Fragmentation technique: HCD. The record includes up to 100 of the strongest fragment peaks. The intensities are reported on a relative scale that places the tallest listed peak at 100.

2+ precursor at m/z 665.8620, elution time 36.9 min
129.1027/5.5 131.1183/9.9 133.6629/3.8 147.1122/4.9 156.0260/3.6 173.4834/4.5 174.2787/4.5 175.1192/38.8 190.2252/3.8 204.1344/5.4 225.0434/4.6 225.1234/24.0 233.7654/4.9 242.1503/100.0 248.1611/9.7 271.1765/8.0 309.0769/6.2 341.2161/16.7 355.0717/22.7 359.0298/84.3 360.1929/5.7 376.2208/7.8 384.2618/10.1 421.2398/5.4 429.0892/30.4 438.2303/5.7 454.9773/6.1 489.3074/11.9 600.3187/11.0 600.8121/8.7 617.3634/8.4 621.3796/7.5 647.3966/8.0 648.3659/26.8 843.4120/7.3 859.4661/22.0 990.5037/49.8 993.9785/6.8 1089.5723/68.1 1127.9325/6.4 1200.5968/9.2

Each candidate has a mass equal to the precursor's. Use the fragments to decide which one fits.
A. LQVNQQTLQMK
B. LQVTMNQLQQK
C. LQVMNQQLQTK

Select C (LQVMNQQLQTK).

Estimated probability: 0.99
Fragment annotation:
m/z 129.1027: y(1)-H2O
m/z 147.1122: y(1)
m/z 225.1234: b(2)-NH3
m/z 242.1503: b(2)
m/z 248.1611: y(2)
m/z 341.2161: b(3)
m/z 376.2208: y(3)
m/z 489.3074: y(4)
m/z 600.3187: y(10)-H2O 2+
m/z 600.8121: y(10)-NH3 2+
m/z 617.3634: y(5)
m/z 859.4661: y(7)
m/z 990.5037: y(8)
m/z 1089.5723: y(9)
m/z 1200.5968: y(10)-NH3